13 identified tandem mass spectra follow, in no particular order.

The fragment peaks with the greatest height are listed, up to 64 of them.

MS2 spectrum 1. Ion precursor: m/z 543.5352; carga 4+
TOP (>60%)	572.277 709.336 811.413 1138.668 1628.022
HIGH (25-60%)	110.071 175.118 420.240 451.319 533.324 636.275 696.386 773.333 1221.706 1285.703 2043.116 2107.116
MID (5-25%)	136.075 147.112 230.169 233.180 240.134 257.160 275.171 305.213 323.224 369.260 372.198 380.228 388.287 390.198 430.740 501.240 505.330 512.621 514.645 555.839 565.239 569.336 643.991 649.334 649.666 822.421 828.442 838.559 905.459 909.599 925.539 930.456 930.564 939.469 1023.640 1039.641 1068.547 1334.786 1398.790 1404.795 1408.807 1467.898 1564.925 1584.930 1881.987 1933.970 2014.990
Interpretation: [TMTpro]-K[TMTpro]TANDM[Oxidation]IHAENM[Oxidation]R (0.99)
Assigned peaks: 175.118 y_1 +R, 565.239 y_4 +ENM[Oxidation], 636.275 y_5 +A, 773.333 y_6 +H, 369.260 b_1(2+) +[TMTpro]-K[TMTpro], 838.559 b_2 +T, 909.599 b_3 +A, 1023.640 b_4 +N, 1138.668 b_5 +D, 1285.703 b_6 +M[Oxidation], 1398.790 b_7 +I, 512.621 b_8(3+) +H, 372.198 y_3-64, 501.240 y_4-64, 572.277 y_5-64, 709.336 y_6-64, 822.421 y_7-64, 1221.706 b_6-64, 1334.786 b_7-64, 110.071 imm(H), 305.213 intact tag

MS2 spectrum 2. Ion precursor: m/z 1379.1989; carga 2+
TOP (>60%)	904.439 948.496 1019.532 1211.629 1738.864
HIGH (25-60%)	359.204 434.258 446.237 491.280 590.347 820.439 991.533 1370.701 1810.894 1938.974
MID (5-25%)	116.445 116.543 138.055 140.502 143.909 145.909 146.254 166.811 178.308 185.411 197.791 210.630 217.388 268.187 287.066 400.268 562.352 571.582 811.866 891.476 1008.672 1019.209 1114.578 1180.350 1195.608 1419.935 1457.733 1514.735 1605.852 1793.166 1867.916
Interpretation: [+304.2071]-EGVTEAGAPQGSSAPPLPC[+45.9877]VLSPSR (0.90)
Assigned peaks: 359.204 y_3 +PSR, 446.237 y_4 +S, 904.439 y_8, 1114.578 y_10 +PL, 1211.629 y_11 +P, 1738.864 y_17, 434.258 b_1 +[+304.2071]-E, 491.280 b_2 +G, 590.347 b_3 +V, 820.439 b_5 +TE, 891.476 b_6 +A, 948.496 b_7 +G, 1019.532 b_8 +A, 1457.733 b_13-18, 562.352 a_3, 991.533 a_8

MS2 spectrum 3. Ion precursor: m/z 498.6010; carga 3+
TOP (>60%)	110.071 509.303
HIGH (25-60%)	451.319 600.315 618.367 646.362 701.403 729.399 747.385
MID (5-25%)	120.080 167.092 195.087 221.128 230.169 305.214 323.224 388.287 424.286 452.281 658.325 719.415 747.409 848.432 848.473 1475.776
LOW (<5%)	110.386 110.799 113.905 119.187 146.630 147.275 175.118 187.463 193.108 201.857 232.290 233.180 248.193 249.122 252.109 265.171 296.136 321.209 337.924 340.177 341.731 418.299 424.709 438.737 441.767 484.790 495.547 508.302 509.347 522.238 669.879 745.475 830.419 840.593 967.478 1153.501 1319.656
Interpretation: [+304.2071]-FGHTFC[+45.9877]K[+304.2071] (0.90)
Assigned peaks: 451.319 y_1 +K[+304.2071], 600.315 y_2 +C[+45.9877], 747.385 y_3 +F, 848.432 y_4 +T, 452.281 b_1 +[+304.2071]-F, 509.303 b_2 +G, 646.362 b_3 +H, 747.409 b_4 +T, 522.238 b_6(2+) +FC[+45.9877], 830.419 y_4-18, 967.478 y_5-18, 729.399 b_4-18, 438.737 b_5-18(2+), 424.286 a_1, 618.367 a_3, 719.415 a_4, 167.092 int. GH-28, 195.087 int. GH, 221.128 int. TF-28, 249.122 int. TF, 296.136 int. GHT, 110.071 imm(H), 120.080 imm(F), 305.214 intact tag

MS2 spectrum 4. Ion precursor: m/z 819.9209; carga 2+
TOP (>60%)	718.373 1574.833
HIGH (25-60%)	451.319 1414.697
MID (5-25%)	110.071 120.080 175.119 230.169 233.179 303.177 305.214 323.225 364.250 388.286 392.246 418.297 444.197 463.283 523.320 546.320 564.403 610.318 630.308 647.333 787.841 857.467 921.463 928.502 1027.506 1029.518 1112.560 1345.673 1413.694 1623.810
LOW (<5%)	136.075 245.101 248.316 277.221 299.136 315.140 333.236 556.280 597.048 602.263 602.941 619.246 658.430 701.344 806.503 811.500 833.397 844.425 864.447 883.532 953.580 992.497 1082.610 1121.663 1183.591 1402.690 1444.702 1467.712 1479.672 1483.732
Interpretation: [+304.2071]-SAM[+15.9949]PVDAPLC[+45.9877]LR (0.90)
Assigned peaks: 175.119 y_1 +R, 647.333 y_5, 718.373 y_6 +A, 833.397 y_7 +D, 1029.518 y_9 +PV, 392.246 b_1 +[+304.2071]-S, 463.283 b_2 +A, 610.318 b_3 +M[+15.9949], 921.463 b_6 +PVD, 992.497 b_7 +A, 630.308 y_5-17, 701.344 y_6-17, 1112.560 y_10-64, 1183.591 y_11-64, 546.320 b_3-64, 857.467 b_6-64, 928.502 b_7-64, 364.250 a_1, 305.214 intact tag

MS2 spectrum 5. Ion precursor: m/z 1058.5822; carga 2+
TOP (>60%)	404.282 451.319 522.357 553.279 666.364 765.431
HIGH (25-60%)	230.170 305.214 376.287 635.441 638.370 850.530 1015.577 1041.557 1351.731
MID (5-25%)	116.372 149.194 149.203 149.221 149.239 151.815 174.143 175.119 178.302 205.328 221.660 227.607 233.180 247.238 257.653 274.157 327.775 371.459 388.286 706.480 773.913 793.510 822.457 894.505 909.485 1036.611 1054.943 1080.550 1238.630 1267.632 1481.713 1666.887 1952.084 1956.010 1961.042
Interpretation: [+304.2071]-VC[+45.9877]IVGSGNWGSAIAK[+304.2071] (0.90)
Assigned peaks: 451.319 y_1 +K[+304.2071], 522.357 y_2 +A, 635.441 y_3 +I, 706.480 y_4 +A, 793.510 y_5 +S, 850.530 y_6 +G, 1036.611 y_7 +W, 1351.731 y_11, 404.282 b_1 +[+304.2071]-V, 553.279 b_2 +C[+45.9877], 666.364 b_3 +I, 765.431 b_4 +V, 822.457 b_5 +G, 909.485 b_6 +S, 1080.550 b_8 +GN, 1481.713 b_12, 376.287 a_1, 638.370 a_3, 305.214 intact tag

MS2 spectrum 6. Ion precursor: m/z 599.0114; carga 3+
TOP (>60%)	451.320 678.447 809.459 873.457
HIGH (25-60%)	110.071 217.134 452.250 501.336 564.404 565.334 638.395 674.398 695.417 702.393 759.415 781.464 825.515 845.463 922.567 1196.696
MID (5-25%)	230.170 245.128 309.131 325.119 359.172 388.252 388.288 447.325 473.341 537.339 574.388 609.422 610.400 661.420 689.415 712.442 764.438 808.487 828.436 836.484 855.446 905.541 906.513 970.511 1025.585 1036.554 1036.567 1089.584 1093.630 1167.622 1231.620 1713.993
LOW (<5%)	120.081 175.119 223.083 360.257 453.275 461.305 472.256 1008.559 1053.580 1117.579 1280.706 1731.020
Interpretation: [TMTpro]-M[Oxidation]IHGNPFNLK[TMTpro] (0.99)
Assigned peaks: 451.320 y_1 +K[TMTpro], 564.404 y_2 +L, 678.447 y_3 +N, 825.515 y_4 +F, 922.567 y_5 +P, 1093.630 y_7 +GN, 452.250 b_1 +[TMTpro]-M[Oxidation], 565.334 b_2 +I, 702.393 b_3 +H, 759.415 b_4 +G, 873.457 b_5 +N, 970.511 b_6 +P, 1117.579 b_7 +F, 1231.620 b_8 +N, 661.420 y_3-17, 808.487 y_4-17, 905.541 y_5-17, 453.275 y_5-17(2+), 501.336 b_2-64, 638.395 b_3-64, 695.417 b_4-64, 809.459 b_5-64, 855.446 b_5-18, 906.513 b_6-64, 1053.580 b_7-64, 1167.622 b_8-64, 1280.706 b_9-64, 537.339 a_2, 674.398 a_3, 845.463 a_5, 1089.584 a_7, 217.134 int. PF-28, 245.128 int. PF, 309.131 int. HGN, 359.172 int. NPF, 472.256 int. PFNL, 110.071 imm(H), 120.081 imm(F)

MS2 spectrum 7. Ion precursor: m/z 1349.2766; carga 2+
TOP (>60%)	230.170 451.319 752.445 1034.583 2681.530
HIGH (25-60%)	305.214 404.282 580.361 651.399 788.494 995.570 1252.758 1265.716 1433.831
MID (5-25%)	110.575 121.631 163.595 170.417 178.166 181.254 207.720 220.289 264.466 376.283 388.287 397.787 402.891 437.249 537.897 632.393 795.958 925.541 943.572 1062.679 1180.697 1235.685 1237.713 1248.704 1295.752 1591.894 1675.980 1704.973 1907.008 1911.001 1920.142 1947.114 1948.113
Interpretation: [TMTpro]-VLDRPGPPEGPVAISGVTAEK[TMTpro] (0.90)
Assigned peaks: 451.319 y_1 +K[TMTpro], 580.361 y_2 +E, 651.399 y_3 +A, 752.445 y_4 +T, 995.570 y_7 +SGV, 404.282 b_1 +[TMTpro]-V, 632.393 b_3 +LD, 788.494 b_4 +R, 1265.716 b_9, 925.541 b_6-17, 376.283 a_1, 1237.713 a_9, 305.214 intact tag

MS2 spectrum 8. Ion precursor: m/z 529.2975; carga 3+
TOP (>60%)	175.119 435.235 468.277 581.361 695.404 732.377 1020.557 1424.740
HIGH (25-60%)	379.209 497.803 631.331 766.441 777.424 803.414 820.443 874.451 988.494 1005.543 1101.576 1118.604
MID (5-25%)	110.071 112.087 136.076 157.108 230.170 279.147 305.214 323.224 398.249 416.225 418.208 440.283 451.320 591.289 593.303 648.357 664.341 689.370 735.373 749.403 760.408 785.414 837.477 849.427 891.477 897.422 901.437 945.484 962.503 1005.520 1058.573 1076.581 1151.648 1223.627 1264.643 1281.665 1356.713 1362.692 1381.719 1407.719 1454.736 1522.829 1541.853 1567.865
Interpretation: [TMTpro]-YLNAATGRPYR (0.99)
Assigned peaks: 175.119 y_1 +R, 435.235 y_3 +PY, 648.357 y_5 +GR, 749.403 y_6 +T, 820.443 y_7 +A, 891.477 y_8 +A, 1005.520 y_9 +N, 1118.604 y_10 +L, 468.277 b_1 +[TMTpro]-Y, 581.361 b_2 +L, 695.404 b_3 +N, 766.441 b_4 +A, 837.477 b_5 +A, 1151.648 b_8 +TGR, 157.108 y_1-18, 418.208 y_3-17, 631.331 y_5-17, 732.377 y_6-17, 803.414 y_7-17, 874.451 y_8-17, 988.494 y_9-17, 1101.576 y_10-17, 440.283 a_1, 112.087 imm(R-17), 136.076 imm(Y), 305.214 intact tag

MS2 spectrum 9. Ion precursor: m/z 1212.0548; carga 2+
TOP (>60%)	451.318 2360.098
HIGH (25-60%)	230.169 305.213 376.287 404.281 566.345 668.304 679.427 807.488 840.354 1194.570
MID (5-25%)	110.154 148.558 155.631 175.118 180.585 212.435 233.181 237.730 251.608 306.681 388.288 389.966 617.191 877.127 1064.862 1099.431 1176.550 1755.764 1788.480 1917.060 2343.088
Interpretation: [+304.2071]-VC[+45.9877]DGDEENM[+15.9949]QEQLDK[+304.2071] (0.90)
Assigned peaks: 451.318 y_1 +K[+304.2071], 566.345 y_2 +D, 679.427 y_3 +L, 807.488 y_4 +Q, 404.281 b_1 +[+304.2071]-V, 668.304 b_3 +C[+45.9877]D, 840.354 b_5 +GD, 376.287 a_1, 305.213 intact tag

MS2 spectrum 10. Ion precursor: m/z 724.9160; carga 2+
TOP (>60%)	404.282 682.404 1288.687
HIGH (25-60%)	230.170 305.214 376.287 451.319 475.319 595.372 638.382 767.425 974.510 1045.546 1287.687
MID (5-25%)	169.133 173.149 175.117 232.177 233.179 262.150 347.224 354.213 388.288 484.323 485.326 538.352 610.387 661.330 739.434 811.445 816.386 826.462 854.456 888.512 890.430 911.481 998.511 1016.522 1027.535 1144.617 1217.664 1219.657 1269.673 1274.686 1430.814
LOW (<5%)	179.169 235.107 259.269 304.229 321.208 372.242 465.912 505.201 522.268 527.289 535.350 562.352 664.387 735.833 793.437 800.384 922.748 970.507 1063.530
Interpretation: [TMTpro]-VAYESGSK[TMTpro] (0.99)
Assigned peaks: 451.319 y_1 +K[TMTpro], 538.352 y_2 +S, 595.372 y_3 +G, 682.404 y_4 +S, 811.445 y_5 +E, 974.510 y_6 +Y, 1045.546 y_7 +A, 404.282 b_1 +[TMTpro]-V, 475.319 b_2 +A, 638.382 b_3 +Y, 767.425 b_4 +E, 854.456 b_5 +S, 911.481 b_6 +G, 998.511 b_7 +S, 664.387 y_4-18, 793.437 y_5-18, 1027.535 y_7-18, 376.287 a_1, 610.387 a_3, 739.434 a_4, 826.462 a_5, 235.107 int. AY, 305.214 intact tag

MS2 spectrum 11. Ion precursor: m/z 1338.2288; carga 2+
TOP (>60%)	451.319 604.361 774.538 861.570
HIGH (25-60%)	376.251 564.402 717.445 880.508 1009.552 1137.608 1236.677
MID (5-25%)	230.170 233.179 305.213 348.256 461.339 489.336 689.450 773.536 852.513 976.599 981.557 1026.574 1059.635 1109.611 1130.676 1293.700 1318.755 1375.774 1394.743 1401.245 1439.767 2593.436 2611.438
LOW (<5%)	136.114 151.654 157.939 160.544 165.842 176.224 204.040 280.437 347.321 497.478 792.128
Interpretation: [TMTpro]-AIDIYEQVGTSAM[Oxidation]DSPLLK[TMTpro] (0.99)
Assigned peaks: 451.319 y_1 +K[TMTpro], 564.402 y_2 +L, 774.538 y_4 +PL, 861.570 y_5 +S, 976.599 y_6 +D, 1439.767 y_11, 376.251 b_1 +[TMTpro]-A, 489.336 b_2 +I, 604.361 b_3 +D, 717.445 b_4 +I, 880.508 b_5 +Y, 1009.552 b_6 +E, 1137.608 b_7 +Q, 1236.677 b_8 +V, 1293.700 b_9 +G, 1394.743 b_10 +T, 1059.635 y_7-64, 1130.676 y_8-64, 1318.755 y_10-64, 1375.774 y_11-64, 348.256 a_1, 461.339 a_2, 689.450 a_4, 852.513 a_5, 981.557 a_6, 1109.611 a_7, 305.213 intact tag

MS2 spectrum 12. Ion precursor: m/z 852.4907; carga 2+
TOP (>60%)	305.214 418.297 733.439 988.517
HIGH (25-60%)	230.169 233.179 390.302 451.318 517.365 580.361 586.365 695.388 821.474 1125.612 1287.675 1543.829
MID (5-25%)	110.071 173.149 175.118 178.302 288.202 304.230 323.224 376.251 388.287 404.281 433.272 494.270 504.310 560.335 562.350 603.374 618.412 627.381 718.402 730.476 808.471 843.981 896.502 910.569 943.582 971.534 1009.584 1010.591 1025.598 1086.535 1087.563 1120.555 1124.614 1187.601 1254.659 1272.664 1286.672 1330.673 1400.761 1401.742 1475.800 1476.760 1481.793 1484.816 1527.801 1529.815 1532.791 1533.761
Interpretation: [TMTpro]-LVTDYLDEK[TMTpro] (0.99)
Assigned peaks: 451.318 y_1 +K[TMTpro], 580.361 y_2 +E, 695.388 y_3 +D, 808.471 y_4 +L, 971.534 y_5 +Y, 1187.601 y_7 +TD, 1286.672 y_8 +V, 418.297 b_1 +[TMTpro]-L, 517.365 b_2 +V, 618.412 b_3 +T, 733.439 b_4 +D, 896.502 b_5 +Y, 1009.584 b_6 +L, 1124.614 b_7 +D, 562.350 y_2-18, 390.302 a_1, 843.981 precursor-17(2+), 305.214 intact tag

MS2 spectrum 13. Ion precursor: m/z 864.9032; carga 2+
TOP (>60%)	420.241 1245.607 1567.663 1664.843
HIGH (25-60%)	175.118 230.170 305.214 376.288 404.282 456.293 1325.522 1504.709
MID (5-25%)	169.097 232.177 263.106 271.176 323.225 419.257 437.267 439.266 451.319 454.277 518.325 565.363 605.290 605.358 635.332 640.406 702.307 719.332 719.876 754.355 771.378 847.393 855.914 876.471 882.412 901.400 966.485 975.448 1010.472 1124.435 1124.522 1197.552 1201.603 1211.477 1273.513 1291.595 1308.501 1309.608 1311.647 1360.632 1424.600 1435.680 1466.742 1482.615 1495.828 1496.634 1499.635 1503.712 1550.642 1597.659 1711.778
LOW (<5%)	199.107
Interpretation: [+304.2071]-VNSC[+45.9877]QQNC[+45.9877]PAIR (0.90)
Assigned peaks: 175.118 y_1 +R, 456.293 y_4 +PAI, 605.290 y_5 +C[+45.9877], 719.332 y_6 +N, 847.393 y_7 +Q, 975.448 y_8 +Q, 1211.477 y_10 +SC[+45.9877], 1325.522 y_11 +N, 404.282 b_1 +[+304.2071]-V, 518.325 b_2 +N, 605.358 b_3 +S, 754.355 b_4 +C[+45.9877], 882.412 b_5 +Q, 1010.472 b_6 +Q, 1124.522 b_7 +N, 1273.513 b_8 +C[+45.9877], 271.176 y_2-17, 439.266 y_4-17, 702.307 y_6-17, 1308.501 y_11-17, 376.288 a_1, 305.214 intact tag

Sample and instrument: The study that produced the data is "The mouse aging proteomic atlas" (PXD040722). The material is from Mus musculus. The protease used was trypsin. Which instrument? Orbitrap Fusion Lumos.